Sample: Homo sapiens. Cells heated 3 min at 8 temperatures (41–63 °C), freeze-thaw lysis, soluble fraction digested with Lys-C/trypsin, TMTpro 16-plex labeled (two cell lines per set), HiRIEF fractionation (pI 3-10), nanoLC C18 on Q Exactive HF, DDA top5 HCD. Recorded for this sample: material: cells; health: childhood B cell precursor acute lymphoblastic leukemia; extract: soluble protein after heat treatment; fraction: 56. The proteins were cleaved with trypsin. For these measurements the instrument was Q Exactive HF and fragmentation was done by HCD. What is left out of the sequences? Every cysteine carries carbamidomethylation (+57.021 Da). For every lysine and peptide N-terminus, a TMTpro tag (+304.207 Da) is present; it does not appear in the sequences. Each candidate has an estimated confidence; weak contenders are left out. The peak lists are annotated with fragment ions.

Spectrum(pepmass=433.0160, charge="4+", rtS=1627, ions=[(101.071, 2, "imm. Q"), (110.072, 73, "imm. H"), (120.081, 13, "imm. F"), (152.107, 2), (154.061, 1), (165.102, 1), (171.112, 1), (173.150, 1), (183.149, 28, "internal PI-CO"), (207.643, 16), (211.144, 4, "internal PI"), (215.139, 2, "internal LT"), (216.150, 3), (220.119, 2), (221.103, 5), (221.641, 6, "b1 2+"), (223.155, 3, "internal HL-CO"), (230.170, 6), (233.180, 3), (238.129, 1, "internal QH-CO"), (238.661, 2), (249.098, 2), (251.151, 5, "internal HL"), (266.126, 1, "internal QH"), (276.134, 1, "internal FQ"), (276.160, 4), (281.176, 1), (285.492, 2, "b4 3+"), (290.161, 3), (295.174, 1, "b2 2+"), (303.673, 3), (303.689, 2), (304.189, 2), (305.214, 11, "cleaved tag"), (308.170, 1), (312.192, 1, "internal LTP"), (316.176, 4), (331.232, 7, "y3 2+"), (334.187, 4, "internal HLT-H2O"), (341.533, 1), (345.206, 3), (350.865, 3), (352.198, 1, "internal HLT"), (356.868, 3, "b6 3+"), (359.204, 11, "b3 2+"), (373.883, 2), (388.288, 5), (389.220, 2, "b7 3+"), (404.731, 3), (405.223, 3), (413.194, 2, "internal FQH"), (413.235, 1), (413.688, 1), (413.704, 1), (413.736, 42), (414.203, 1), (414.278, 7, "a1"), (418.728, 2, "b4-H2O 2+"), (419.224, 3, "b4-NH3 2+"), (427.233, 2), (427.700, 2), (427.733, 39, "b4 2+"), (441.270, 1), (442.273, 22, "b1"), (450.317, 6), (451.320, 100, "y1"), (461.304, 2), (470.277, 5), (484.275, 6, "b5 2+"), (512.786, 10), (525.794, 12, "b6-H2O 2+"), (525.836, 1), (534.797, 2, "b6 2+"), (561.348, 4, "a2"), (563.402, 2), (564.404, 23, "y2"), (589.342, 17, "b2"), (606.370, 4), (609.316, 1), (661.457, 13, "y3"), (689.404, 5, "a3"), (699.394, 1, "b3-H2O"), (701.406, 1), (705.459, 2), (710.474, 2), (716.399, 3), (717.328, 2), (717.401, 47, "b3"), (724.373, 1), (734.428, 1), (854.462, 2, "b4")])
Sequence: HFQHLTPIK
Confidence: 0.99
Elemental formula: C69[13C]14H131N17[15N]4O18
Calculated monoisotopic mass: 1728.0332 Da
Precursor mass error: +1.0 ppm
Share of listed intensity explained: 73%
Backbone bonds with an ion: 8 of 8
From protein: DNA damage-binding protein 2 (DDB2, Q92466)
Location: 333-341
Taxon: Homo sapiens
Observed mass: 1728.035 Da